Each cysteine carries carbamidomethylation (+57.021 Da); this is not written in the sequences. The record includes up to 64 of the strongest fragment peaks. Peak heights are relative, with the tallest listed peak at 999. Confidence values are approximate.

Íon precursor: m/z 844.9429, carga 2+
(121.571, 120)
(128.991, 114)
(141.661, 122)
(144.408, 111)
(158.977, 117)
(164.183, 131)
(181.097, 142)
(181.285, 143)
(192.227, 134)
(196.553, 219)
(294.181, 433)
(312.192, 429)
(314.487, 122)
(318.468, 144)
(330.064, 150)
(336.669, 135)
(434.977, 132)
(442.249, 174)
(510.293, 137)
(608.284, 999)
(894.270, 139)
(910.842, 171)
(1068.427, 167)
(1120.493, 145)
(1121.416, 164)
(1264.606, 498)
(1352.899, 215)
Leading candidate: LPTIPSELMVPCFGK
Conf.: 0.60
Close rivals: something unlisted, probability 0.40
Precursor neutral mass: 1687.871 Da
Assignments: y5 = 608.28, y11 = 1264.61, b3-H2O = 294.18, b3 = 312.19

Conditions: Organism(s): Sparus aurata. The sample: material: liver; trial: net handling; time: 45 days. For digestion, trypsin was used. These spectra were measured on Q Exactive.